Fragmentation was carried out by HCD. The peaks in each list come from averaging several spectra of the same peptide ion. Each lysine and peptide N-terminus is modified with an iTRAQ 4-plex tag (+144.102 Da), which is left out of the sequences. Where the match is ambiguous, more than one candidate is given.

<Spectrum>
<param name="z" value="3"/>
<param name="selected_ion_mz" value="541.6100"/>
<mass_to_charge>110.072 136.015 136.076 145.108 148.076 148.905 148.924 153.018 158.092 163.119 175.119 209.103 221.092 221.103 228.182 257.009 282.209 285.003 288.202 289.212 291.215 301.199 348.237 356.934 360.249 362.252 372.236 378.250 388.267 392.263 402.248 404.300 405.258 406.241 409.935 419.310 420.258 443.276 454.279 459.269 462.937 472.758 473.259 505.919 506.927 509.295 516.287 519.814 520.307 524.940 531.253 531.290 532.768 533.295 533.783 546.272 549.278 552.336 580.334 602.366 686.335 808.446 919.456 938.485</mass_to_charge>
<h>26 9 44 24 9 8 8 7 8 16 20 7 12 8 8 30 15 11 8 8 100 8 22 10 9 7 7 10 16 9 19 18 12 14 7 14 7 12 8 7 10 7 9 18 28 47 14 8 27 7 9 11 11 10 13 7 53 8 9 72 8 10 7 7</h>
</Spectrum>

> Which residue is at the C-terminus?
R (arginine).

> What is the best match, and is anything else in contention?
INAHIDEHPNYR
Certainty: almost certain

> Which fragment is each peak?
y1 175.119; y4 549.278; y5 686.335; b2 372.236; b3 443.276; b4 580.334; b6 808.446; y1-17 158.092; a4 552.336; imm(H) 110.072; imm(Y) 136.076; cleaved tag 145.108